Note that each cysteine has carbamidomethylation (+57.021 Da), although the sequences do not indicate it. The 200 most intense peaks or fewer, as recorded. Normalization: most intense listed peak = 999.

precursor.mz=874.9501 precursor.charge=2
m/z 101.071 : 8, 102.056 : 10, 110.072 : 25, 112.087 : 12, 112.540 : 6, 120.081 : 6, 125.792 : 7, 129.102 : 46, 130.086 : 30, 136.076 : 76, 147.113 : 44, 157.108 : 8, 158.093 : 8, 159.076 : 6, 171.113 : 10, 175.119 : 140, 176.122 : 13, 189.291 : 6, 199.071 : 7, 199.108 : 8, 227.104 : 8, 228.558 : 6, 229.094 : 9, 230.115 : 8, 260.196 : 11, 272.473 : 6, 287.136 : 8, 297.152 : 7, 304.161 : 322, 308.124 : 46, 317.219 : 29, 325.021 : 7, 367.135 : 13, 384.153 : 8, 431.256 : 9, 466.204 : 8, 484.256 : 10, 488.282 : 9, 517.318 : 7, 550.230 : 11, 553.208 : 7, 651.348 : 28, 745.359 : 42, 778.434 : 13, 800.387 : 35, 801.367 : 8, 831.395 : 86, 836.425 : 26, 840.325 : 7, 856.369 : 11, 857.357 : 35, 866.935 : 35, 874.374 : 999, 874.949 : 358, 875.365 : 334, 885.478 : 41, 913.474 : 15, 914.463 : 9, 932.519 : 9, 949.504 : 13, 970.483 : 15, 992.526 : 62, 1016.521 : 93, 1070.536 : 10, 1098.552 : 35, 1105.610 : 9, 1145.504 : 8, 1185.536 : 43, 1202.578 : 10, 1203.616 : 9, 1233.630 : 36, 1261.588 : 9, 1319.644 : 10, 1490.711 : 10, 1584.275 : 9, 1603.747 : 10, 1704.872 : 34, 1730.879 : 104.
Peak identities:
mz,ion
874.949,prec++
136.076,imm Y
129.102,y1-H2O
147.113,y1
745.359,b14++
885.478,a8
800.387,b7
1098.552,b10
130.086,y1-NH3
317.219,y3
651.348,y6
836.425,y8
913.474,b8
970.483,b9
949.504,y9
112.087,imm R-NH3
260.196,y2
102.056,imm E
484.256,b4
488.282,y5
229.094,int(GNG)
431.256,y4
101.071,imm Q
Best candidate: RTPESTQIGQYGNGLK
Chance of being right: 0.99
Mods: none | Molecular formula: C74H121N23O26 | Theoretical neutral mass: 1747.8853 Da | Intensity explained: 25% | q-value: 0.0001 | Protein match: ATPase MORC2 (MORC2, Q9Y6X9) | Observed mass: 1747.886 Da | Order not shown by the fragments: R1-E4, S5-Q7

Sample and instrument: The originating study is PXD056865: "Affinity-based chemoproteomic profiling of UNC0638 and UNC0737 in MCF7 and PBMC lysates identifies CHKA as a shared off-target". The material is from Homo sapiens. Recorded for this sample: strain: MCF7; material: whole cell lysate; extract: affinity pull-down on immobilised UNC0965 (biotinylated UNC0638). Enzyme used for proteolysis: trypsin. The experiment used Q Exactive as its mass spectrometer. Processing: isotope clusters collapsed and converted to charge 1; other peaks left as measured.